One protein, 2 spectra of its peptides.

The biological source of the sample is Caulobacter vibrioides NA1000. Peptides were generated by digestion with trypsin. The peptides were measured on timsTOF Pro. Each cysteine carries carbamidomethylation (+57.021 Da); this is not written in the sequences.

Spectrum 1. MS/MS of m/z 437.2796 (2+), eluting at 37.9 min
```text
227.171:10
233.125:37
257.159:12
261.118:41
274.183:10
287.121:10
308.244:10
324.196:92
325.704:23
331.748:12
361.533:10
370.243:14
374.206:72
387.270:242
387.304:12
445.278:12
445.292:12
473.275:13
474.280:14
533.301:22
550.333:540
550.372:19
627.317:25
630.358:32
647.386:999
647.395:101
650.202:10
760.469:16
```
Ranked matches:
1. LLPYLVR: 0.99
Ion assignments:
b2	227.171
y2-NH3	257.159
y2	274.183
y5(2+)	324.196
y3-NH3	370.243
int(LPY)	374.206
y3	387.270
int(PYLV)	473.275
y4-NH3	533.301
y4	550.333
y5-NH3	630.358
y5	647.386
y6	760.469

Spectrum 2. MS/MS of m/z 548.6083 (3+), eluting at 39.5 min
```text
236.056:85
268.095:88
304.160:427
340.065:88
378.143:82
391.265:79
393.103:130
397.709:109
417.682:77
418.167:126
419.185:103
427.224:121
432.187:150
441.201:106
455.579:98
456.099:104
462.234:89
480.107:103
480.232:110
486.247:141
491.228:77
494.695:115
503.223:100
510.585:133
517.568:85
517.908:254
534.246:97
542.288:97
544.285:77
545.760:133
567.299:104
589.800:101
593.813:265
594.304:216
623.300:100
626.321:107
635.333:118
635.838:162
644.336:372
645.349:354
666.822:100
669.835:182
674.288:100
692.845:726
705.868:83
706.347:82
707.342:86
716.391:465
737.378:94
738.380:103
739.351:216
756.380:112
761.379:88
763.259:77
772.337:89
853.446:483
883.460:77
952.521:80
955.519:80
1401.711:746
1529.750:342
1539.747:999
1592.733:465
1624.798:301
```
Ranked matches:
1. NGANTSFVHALLDER: 0.99
Ion assignments:
y2	304.160
y3	419.185
y7(2+)	427.224
b10-H2O(2+)	491.228
y10(2+)	593.813
y11-H2O(2+)	635.333
y11-H2O(2+) M+1	635.838
y11(2+)	644.336
y5	645.349
b7-H2O	674.288
y12-NH3(2+)	692.845
y6	716.391
y14-H2O(2+)	756.380
y7	853.446
y8	952.521
y12	1401.711
y14	1529.750

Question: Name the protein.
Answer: Bifunctional protein PutA (putA, A0A0H3C5Q1).

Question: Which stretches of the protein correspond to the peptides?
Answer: LLPYLVR (451-457), NGANTSFVHALLDER (462-476).

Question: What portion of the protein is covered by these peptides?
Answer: Sequence coverage: 22/1029 residues, 2%.